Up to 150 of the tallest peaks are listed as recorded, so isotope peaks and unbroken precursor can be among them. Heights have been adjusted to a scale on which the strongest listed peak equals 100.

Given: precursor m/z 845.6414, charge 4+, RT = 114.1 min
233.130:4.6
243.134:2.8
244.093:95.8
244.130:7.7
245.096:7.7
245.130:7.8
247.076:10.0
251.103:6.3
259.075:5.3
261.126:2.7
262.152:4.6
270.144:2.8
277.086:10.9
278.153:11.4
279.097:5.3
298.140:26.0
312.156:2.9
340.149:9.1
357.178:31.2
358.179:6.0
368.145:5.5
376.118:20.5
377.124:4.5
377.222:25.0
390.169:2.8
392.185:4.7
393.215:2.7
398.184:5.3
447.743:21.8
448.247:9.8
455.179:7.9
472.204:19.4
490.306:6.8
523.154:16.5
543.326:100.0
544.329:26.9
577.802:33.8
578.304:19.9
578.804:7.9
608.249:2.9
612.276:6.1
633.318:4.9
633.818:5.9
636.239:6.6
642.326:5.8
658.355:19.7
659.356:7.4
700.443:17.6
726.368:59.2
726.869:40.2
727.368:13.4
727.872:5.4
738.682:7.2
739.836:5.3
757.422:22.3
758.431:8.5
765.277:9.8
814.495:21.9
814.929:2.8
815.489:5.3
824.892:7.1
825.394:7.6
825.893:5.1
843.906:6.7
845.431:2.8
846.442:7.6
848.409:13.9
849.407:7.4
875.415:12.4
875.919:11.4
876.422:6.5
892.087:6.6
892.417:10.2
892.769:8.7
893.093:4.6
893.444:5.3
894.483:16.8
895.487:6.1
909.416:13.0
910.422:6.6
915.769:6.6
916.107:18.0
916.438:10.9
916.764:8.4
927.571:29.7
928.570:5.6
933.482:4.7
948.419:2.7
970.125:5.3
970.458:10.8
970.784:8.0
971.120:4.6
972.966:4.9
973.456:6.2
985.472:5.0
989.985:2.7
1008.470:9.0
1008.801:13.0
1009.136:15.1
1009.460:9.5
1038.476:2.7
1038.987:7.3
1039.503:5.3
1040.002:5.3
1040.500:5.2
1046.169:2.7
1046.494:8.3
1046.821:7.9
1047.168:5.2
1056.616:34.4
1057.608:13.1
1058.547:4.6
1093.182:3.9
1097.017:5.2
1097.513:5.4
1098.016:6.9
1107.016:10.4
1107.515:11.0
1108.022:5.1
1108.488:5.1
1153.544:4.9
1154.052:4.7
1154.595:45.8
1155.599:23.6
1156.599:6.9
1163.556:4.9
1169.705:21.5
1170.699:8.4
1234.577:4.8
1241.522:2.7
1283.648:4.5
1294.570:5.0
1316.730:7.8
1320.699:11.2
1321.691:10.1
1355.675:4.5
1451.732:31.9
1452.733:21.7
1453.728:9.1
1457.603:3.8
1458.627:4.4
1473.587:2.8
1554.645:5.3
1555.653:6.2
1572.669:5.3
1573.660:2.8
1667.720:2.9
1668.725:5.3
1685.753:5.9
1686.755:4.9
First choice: NELDYASNFLHMC[Carbamidomethyl]FSVPAEPYHVDPALSR
P(correct): 99%
Mods: carbamidomethylation on C13
Molecular formula: C151H219N39O46S2
Calculated mass: 3378.5438 Da
Error: -2.2 ppm
Explained intensity: 61%
Backbone bonds with an ion: 17 of 28
Protein: Citrate synthase (Pden_3716, A1B8D9)
Position in protein: 191-219
Taxon: Paracoccus denitrificans
Neutral mass: 3378.536 Da
Residues the ladder does not order: N1-E2, S7-F9, C13-V16, P17-A18, P20-Y21, P25-L27, S28-R29
Explained peaks:
233.130,int. PY-CO
243.134,int. EL
244.093,b2
245.096,b2 isotope
251.103,int. DY-CO
261.126,int. PY
262.152,y2
279.097,int. DY
298.140,int. PAE
312.156,int. VDP
340.149,b3-NH3
357.178,b3
358.179,b3 isotope
390.169,int. EPY
392.185,int. LDY
398.184,int. PYH
447.743,y8++
448.247,y8++ isotope
455.179,b4-NH3
472.204,b4
543.326,y5
544.329,y5 isotope
577.802,y10++
578.304,y10++ isotope
578.804,y10++ 2nd isotope
612.276,int. PYHVD
633.318,y11-H2O++
633.818,y11-NH3++
642.326,y11++
658.355,y6
659.356,y6 isotope
726.368,y13++
726.869,y13++ isotope
727.368,y13++ 2nd isotope
727.872,y13++ 3rd isotope
757.422,y7
758.431,y7 isotope
892.087,y23+++
892.417,y23+++ isotope
894.483,y8
895.487,y8 isotope
915.769,y24+++
916.107,y24+++ isotope
916.438,y24+++ 2nd isotope
970.125,y25+++
970.458,y25+++ isotope
970.784,y25+++ 2nd isotope
971.120,y25+++ 3rd isotope
972.966,y17++
1008.470,y26+++
1008.801,y26+++ isotope
1009.136,y26+++ 2nd isotope
1038.476,y18++
1046.169,y27+++
1046.494,y27+++ isotope
1046.821,y27+++ 2nd isotope
1107.016,y19++
1107.515,y19++ isotope
1108.022,y19++ 2nd isotope
1154.595,y10
1155.599,y10 isotope
1156.599,y10 2nd isotope
1163.556,y20++
1283.648,y11
1451.732,y13
1452.733,y13 isotope
1453.728,y13 2nd isotope
1458.627,b25-H2O++

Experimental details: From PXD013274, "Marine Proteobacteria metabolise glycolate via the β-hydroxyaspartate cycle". The biological material was derived from Paracoccus denitrificans PD1222. Sample conditions: strain: PD1222; material: cells; time: mid-exponential phase; extract: SDS lysate, tryptic peptides (SP3). Peptides were generated by digestion with trypsin. The data come from Q Exactive.